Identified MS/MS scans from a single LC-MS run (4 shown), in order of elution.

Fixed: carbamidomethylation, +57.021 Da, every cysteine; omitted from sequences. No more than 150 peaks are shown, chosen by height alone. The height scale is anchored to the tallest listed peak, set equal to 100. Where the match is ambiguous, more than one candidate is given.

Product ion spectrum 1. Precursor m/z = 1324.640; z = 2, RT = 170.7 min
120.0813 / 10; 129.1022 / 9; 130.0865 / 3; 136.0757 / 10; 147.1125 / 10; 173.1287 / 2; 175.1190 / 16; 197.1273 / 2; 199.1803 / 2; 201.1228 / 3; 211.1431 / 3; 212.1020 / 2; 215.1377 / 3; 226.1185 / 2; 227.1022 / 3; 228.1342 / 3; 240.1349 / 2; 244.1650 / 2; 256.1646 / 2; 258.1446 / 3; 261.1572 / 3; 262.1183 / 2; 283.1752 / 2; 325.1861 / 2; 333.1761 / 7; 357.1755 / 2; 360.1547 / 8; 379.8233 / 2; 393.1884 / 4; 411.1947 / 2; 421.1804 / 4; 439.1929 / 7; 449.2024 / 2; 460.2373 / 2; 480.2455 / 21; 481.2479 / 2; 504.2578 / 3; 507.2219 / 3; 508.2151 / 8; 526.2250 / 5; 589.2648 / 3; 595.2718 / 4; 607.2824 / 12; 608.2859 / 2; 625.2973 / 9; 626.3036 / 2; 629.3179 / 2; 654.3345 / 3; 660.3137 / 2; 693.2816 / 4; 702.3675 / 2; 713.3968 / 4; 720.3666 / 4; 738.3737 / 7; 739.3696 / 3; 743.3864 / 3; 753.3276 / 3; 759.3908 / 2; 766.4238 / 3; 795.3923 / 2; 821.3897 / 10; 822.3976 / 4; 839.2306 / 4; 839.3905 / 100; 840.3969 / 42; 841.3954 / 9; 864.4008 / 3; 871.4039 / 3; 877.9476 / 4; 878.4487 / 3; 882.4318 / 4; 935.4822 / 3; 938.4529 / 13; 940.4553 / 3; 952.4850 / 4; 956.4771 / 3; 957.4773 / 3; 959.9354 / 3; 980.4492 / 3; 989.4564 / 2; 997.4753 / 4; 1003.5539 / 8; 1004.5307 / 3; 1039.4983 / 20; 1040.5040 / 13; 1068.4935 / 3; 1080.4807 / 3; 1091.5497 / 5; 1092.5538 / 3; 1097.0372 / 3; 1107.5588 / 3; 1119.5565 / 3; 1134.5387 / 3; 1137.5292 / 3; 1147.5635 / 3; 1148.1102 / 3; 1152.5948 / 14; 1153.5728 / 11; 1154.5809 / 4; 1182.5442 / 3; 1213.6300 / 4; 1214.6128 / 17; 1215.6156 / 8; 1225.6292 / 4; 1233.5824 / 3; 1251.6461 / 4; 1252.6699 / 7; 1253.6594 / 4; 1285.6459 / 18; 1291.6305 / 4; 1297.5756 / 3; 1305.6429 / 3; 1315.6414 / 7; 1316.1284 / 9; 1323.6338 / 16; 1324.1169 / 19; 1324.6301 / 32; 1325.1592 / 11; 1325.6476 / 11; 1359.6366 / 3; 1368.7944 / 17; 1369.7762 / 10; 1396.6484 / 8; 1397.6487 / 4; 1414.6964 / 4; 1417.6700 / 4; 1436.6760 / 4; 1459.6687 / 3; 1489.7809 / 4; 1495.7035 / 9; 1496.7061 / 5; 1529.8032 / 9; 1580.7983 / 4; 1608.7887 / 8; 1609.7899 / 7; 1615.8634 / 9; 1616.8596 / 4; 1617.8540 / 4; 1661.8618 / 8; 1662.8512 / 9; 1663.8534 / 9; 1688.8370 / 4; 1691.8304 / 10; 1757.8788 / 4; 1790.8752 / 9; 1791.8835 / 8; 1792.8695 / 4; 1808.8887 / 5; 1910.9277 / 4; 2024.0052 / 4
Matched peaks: 147.1125 (y1+ +K), 333.1761 (y3+ +GE), 480.2455 (y4+ +F), 595.2718 (y5+ +D), 839.3905 (y7+ +PF), 938.4529 (y8+ +V), 1039.4983 (y9+ +T), 1152.5948 (y10+ +I), 1251.6461 (y11+ +V), 439.1929 (b4+), 526.2250 (b5+ +S), 625.2973 (b6+ +V), 738.3737 (b7+ +L), 795.3923 (b8+ +G), 882.4318 (b9+ +S), 1068.4935 (b11+ +DA), 1182.5442 (b12+ +N), 1297.5756 (b13+ +D), 1396.6484 (b14+ +V), 1495.7035 (b15+ +V), 1608.7887 (b16+ +I), 1808.8887 (b18+ +TV), 129.1022 (y1-H2O+), 130.0865 (y1-NH3+), 258.1446 (y2-H2O+), 821.3897 (y7-H2O+), 421.1804 (b4-H2O+), 508.2151 (b5-H2O+), 607.2824 (b6-H2O+), 720.3666 (b7-H2O+), 1691.8304 (b17-H2O+), 1790.8752 (b18-H2O+), 1040.5040 (a11+), 1580.7983 (a16+), 1315.6414 (p-NH3++), 173.1287 (int. TV-CO), 197.1273 (int. VP), 201.1228 (int. TV), 215.1377 (int. IT), 360.1547 (int. PFD), 507.2219 (int. PFDF), 120.0813 (immonium F), 481.2479 (y4+ iso1), 608.2859 (b6-H2O+ iso1), 626.3036 (b6+ iso1), 822.3976 (y7-H2O+ iso1), 840.3969 (y7+ iso1), 841.3954 (y7+ iso2), 1397.6487 (b14+ iso1), 1496.7061 (b15+ iso1), 1609.7899 (b16+ iso1), 1791.8835 (b18-H2O+ iso1)
Top candidate: ETAHSVLGSDANDVVITVPFDFGEK as its M+1 isotope
How sure: 90%
Molecular formula: C117H179N29O41; Species: Homo sapiens

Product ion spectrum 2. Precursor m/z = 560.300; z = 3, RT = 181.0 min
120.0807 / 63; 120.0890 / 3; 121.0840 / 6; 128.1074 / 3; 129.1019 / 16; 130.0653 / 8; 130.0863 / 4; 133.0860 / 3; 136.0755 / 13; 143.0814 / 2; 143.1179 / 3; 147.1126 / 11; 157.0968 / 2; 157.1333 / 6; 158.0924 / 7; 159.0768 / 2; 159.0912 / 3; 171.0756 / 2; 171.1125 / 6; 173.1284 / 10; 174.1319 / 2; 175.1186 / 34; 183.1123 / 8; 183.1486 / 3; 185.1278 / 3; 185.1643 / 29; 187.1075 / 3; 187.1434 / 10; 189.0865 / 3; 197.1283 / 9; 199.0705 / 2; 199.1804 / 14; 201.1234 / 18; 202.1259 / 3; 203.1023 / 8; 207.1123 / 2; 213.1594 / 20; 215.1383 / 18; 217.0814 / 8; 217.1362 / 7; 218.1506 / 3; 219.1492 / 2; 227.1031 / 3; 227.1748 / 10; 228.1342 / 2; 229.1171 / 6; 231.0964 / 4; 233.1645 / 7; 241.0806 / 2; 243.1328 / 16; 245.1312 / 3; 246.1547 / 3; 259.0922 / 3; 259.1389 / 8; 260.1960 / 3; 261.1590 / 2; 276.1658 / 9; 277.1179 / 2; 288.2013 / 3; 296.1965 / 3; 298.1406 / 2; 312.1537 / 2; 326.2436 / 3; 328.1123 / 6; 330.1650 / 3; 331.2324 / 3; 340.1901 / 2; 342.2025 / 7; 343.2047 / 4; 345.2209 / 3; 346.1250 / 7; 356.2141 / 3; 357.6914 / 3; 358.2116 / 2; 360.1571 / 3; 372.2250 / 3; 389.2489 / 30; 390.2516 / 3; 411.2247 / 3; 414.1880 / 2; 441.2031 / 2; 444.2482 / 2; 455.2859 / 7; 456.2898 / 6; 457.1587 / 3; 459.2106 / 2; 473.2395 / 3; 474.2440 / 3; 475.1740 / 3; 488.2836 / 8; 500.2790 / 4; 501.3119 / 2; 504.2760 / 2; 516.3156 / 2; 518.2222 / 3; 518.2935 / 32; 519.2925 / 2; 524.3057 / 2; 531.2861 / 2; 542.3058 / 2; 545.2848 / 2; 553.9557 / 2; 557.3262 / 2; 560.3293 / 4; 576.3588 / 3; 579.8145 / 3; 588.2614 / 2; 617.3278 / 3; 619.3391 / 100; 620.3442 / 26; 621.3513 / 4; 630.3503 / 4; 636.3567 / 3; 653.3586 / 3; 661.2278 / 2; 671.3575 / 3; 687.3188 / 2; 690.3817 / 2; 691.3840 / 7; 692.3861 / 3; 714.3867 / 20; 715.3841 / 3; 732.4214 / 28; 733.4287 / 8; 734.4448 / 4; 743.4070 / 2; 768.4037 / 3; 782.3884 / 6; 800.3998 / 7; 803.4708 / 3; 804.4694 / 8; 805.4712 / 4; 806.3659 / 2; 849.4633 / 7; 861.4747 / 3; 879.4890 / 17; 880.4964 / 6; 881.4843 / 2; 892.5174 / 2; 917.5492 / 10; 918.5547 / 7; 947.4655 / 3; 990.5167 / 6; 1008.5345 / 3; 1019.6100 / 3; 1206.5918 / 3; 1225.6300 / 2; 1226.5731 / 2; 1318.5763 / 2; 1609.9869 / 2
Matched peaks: 175.1186 (y1+ +R), 276.1658 (y2+ +T), 389.2489 (y3+ +L), 518.2935 (y4+ +E), 619.3391 (y5+ +T), 732.4214 (y6+ +L), 879.4890 (y7+ +F), 1008.5345 (y8+ +Q(+0.98)), 213.1594 (b2+ +VL), 326.2436 (b3+ +L), 455.2859 (b4+ +E), 671.3575 (b6+ +SE), 800.3998 (b7+ +Q(+0.98)), 947.4655 (b8+ +F), 158.0924 (y1-NH3+), 259.1389 (y2-NH3+), 372.2250 (y3-NH3+), 500.2790 (y4-H2O+), 861.4747 (y7-H2O+), 990.5167 (y8-H2O+), 1206.5918 (y10-H2O+), 524.3057 (b5-H2O+), 782.3884 (b7-H2O+), 185.1643 (a2+), 187.1434 (int. LT-CO), 189.0865 (int. ES-CO), 197.1283 (int. LT-H2O), 199.0705 (int. ES-H2O), 199.1804 (int. LL-CO), 203.1023 (int. TE-CO), 215.1383 (int. LT), 217.0814 (int. ES), 227.1748 (int. LL), 231.0964 (int. TE), 233.1645 (int. FL-CO), 241.0806 (int. EQ(+0.98)-H2O), 243.1328 (int. LE), 259.0922 (int. EQ(+0.98)), 261.1590 (int. FL), 277.1179 (int. Q(+0.98)F), 312.1537 (int. LES-H2O), 328.1123 (int. ESE-H2O), 330.1650 (int. LES), 346.1250 (int. ESE), 356.2141 (int. LLE), 459.2106 (int. LESE), 120.0807 (immonium F), 121.0840 (immonium F iso1), 390.2516 (y3+ iso1), 519.2925 (y4+ iso1), 620.3442 (y5+ iso1), 621.3513 (y5+ iso2), 733.4287 (y6+ iso1), 880.4964 (y7+ iso1)
Top candidate: VLLESEQ(+0.98)FLTELTR
How sure: 99%
Molecular formula: C75H123N17O26; Species: Homo sapiens

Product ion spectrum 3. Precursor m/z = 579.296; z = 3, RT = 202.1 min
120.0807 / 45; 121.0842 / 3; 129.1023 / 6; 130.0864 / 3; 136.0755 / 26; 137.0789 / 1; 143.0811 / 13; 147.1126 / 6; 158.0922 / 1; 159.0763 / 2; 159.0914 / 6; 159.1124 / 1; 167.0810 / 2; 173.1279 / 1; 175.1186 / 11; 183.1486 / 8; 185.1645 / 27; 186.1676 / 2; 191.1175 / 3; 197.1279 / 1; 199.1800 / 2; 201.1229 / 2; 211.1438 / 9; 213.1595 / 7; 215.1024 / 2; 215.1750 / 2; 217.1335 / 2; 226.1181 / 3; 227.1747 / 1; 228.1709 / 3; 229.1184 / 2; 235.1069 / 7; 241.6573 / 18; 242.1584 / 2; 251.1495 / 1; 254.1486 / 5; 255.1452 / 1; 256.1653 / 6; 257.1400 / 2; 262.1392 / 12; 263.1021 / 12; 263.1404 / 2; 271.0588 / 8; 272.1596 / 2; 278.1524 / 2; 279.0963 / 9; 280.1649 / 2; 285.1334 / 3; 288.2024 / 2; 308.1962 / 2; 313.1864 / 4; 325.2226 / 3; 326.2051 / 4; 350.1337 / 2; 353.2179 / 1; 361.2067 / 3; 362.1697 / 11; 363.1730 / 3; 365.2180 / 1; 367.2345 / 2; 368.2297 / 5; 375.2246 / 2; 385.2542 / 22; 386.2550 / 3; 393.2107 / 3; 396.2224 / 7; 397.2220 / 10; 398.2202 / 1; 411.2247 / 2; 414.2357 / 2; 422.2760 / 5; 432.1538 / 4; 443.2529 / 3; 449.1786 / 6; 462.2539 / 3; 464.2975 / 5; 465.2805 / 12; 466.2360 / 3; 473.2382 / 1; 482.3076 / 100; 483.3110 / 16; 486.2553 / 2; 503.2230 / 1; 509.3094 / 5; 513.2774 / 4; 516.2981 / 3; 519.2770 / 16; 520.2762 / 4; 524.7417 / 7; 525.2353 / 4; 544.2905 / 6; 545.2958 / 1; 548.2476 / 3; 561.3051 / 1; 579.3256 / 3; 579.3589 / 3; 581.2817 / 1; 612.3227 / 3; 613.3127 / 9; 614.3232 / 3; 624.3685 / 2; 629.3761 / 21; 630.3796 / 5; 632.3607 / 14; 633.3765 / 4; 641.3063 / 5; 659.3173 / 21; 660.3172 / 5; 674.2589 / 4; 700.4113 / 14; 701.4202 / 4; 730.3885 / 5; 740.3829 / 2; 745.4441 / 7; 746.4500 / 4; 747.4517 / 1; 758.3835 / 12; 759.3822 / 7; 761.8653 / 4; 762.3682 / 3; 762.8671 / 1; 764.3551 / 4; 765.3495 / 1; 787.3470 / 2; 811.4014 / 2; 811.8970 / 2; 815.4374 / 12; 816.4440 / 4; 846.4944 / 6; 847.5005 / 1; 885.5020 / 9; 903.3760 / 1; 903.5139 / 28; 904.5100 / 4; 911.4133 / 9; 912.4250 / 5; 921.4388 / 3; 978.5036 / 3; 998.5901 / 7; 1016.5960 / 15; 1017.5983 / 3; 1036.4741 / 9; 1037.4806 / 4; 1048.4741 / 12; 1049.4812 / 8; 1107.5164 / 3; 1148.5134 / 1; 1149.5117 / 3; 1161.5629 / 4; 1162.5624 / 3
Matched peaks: 175.1186 (y1+ +R), 288.2024 (y2+ +L), 385.2542 (y3+ +P), 482.3076 (y4+ +P), 241.6573 (y4++), 629.3761 (y5+ +F), 700.4113 (y6+ +A), 815.4374 (y7+ +D), 978.5036 (y8+ +Y), 211.1438 (b2+ +PL), 397.2220 (b3+ +W), 544.2905 (b4+ +F), 659.3173 (b5+ +D), 758.3835 (b6+ +V), 1036.4741 (b8+ +YD), 1107.5164 (b9+ +A), 158.0922 (y1-NH3+), 368.2297 (y3-NH3+), 464.2975 (y4-H2O+), 465.2805 (y4-NH3+), 811.4014 (y13-NH3++), 641.3063 (b5-H2O+), 183.1486 (a2+), 516.2981 (a4+), 730.3885 (a6+), 215.1024 (int. DV), 235.1069 (int. FD-CO), 263.1021 (int. FD), 263.1404 (int. VY), 279.0963 (int. YD), 308.1962 (int. PPL), 350.1337 (int. YDA), 362.1697 (int. FDV), 449.1786 (int. WFD), 525.2353 (int. FDVY), 548.2476 (int. WFDV), 120.0807 (immonium F), 136.0755 (immonium Y), 159.0914 (immonium W), 121.0842 (immonium F iso1), 137.0789 (immonium Y iso1), 242.1584 (y4++ iso1), 363.1730 (int. FDV iso1), 386.2550 (y3+ iso1), 483.3110 (y4+ iso1), 545.2958 (b4+ iso1), 630.3796 (y5+ iso1), 660.3172 (b5+ iso1), 701.4202 (y6+ iso1), 759.3822 (b6+ iso1), 811.8970 (y13-NH3++ iso1), 816.4440 (y7+ iso1), 1037.4806 (b8+ iso1)
Top candidate: PLWFDVYDAFPPLR
How sure: 99%
Molecular formula: C87H118N18O20; Species: Homo sapiens

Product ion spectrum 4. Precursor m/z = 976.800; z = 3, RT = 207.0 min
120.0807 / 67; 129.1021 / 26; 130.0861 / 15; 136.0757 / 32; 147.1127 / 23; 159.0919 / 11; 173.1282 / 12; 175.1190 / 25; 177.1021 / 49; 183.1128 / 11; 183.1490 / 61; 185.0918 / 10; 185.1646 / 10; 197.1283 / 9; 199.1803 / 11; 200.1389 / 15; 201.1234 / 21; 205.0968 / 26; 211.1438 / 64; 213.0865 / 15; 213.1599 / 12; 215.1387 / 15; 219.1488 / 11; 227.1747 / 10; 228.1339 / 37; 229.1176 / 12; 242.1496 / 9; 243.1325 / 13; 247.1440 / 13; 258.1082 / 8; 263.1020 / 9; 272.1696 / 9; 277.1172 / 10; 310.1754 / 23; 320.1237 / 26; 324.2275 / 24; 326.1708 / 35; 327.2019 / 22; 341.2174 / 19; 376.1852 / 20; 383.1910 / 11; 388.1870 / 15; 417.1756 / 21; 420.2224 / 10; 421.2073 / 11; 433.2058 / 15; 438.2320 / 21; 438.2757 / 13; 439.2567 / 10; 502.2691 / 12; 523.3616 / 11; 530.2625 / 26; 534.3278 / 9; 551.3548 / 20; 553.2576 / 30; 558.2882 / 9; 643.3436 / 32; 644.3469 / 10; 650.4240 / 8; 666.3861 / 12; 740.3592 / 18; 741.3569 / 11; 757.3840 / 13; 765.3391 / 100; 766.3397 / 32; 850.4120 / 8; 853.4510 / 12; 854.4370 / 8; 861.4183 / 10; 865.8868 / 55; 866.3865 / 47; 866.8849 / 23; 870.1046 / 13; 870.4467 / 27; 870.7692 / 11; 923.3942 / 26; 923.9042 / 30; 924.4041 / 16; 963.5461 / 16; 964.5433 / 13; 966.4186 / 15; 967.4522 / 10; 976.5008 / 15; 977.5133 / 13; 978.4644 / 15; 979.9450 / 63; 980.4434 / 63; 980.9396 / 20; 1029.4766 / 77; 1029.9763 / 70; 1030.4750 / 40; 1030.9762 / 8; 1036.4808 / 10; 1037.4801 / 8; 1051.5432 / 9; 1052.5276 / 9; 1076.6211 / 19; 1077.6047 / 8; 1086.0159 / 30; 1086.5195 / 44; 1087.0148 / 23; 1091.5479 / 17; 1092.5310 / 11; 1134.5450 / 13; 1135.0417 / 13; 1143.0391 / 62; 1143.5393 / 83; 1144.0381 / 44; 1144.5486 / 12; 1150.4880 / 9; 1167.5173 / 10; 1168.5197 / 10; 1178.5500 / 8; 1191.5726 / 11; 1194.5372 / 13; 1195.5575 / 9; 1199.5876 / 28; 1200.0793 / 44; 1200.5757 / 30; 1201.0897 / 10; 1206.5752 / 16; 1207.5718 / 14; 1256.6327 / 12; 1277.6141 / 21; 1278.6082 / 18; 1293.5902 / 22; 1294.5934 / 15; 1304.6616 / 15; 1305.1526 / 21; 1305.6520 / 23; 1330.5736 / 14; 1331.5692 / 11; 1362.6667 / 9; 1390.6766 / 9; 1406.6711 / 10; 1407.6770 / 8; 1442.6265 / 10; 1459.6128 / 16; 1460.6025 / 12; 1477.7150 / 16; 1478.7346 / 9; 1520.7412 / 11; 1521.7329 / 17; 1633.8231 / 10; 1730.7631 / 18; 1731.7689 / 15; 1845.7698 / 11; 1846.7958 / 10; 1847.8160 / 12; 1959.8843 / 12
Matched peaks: 147.1127 (y1+ +K), 310.1754 (y2+ +Y), 438.2320 (y3+ +Q), 553.2576 (y4+ +D), 765.3391 (y6+ +PD), 1167.5173 (y9+ +MRD), 1330.5736 (y10+ +Y), 1459.6128 (y11+ +E), 1730.7631 (y14+ +GTI), 865.8868 (y14++), 923.3942 (y15++ +D), 979.9450 (y16++ +L), 1029.4766 (y17++ +V), 1086.0159 (y18++ +L), 1143.0391 (y19++ +N), 1199.5876 (y20++ +L), 1304.6616 (y22++ +PL), 870.1046 (y22+++), 205.0968 (b2+ +GF), 320.1237 (b3+ +D), 417.1756 (b4+ +P), 530.2625 (b5+ +L), 643.3436 (b6+ +L), 757.3840 (b7+ +N), 129.1021 (y1-H2O+), 130.0861 (y1-NH3+), 420.2224 (y3-H2O+), 421.2073 (y3-NH3+), 1150.4880 (y9-NH3+), 740.3592 (b7-NH3+), 853.4510 (b8-NH3+), 177.1021 (a2+), 183.1490 (int. PL-CO), 185.0918 (int. DP-CO), 185.1646 (int. LV-CO), 197.1283 (int. TI-H2O), 199.1803 (int. LL-CO), 200.1389 (int. LN-CO), 201.1234 (int. LD-CO), 211.1438 (int. PL), 213.0865 (int. DP), 213.1599 (int. LV), 215.1387 (int. TI), 227.1747 (int. LL), 228.1339 (int. LN), 229.1176 (int. LD), 243.1325 (int. IE), 263.1020 (int. FD), 324.2275 (int. PLL), 326.1708 (int. DPL), 327.2019 (int. NLV), 341.2174 (int. LLN), 439.2567 (int. DPLL), 551.3548 (int. PLLNL), 650.4240 (int. PLLNLV), 120.0807 (immonium F), 136.0757 (immonium Y), 644.3469 (b6+ iso1), 741.3569 (b7-NH3+ iso1), 766.3397 (y6+ iso1), 866.3865 (y14++ iso1), 866.8849 (y14++ iso2), 870.4467 (y22+++ iso1), 923.9042 (y15++ iso1), 924.4041 (y15++ iso2), 980.4434 (y16++ iso1), 980.9396 (y16++ iso2), 1029.9763 (y17++ iso1), 1030.4750 (y17++ iso2), 1030.9762 (y17++ iso3), 1086.5195 (y18++ iso1), 1087.0148 (y18++ iso2), 1143.5393 (y19++ iso1), 1144.0381 (y19++ iso2), 1144.5486 (y19++ iso3), 1168.5197 (y9+ iso1), 1200.0793 (y20++ iso1), 1200.5757 (y20++ iso2), 1305.1526 (y22++ iso1), 1305.6520 (y22++ iso2), 1331.5692 (y10+ iso1), 1731.7689 (y14+ iso1)
Top candidate: GFDPLLNLVLDGTIEYMRDPDDQYK as its M+1 isotope
How sure: 90%
Molecular formula: C131H199N31O43S; Species: Homo sapiens

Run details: Material from Homo sapiens was analysed. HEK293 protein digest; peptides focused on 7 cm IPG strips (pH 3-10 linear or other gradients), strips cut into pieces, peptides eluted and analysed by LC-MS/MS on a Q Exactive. Sample details: run type: fraction series; strain: HEK293; material: cells; dose: 250 µg peptide; fraction: 02. Cleavage enzyme: trypsin. Fragmented using HCD.